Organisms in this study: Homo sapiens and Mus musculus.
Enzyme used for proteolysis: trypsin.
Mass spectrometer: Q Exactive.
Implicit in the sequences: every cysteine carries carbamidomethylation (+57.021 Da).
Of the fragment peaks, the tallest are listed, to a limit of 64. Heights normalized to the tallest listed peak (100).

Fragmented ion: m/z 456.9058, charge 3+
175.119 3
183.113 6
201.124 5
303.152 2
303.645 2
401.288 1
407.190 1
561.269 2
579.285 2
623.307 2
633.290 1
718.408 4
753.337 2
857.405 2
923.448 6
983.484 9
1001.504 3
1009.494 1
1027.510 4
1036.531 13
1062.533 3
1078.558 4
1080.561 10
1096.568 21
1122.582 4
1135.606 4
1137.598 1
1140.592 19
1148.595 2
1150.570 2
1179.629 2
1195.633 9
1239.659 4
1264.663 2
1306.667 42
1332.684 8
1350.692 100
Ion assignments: 175.119 [y1], 401.288 [y3], 718.408 [y5], 1027.510 [y7], 1140.592 [y8], 1239.659 [y9], 1009.494 [y7-H2O], 1122.582 [y8-H2O], 633.290 [b5-H2O], 201.124 [a2]
Best hit: EVLKT[+79.9663]MWLLR
Confidence: 55%
Neutral mass: 1367.696 Da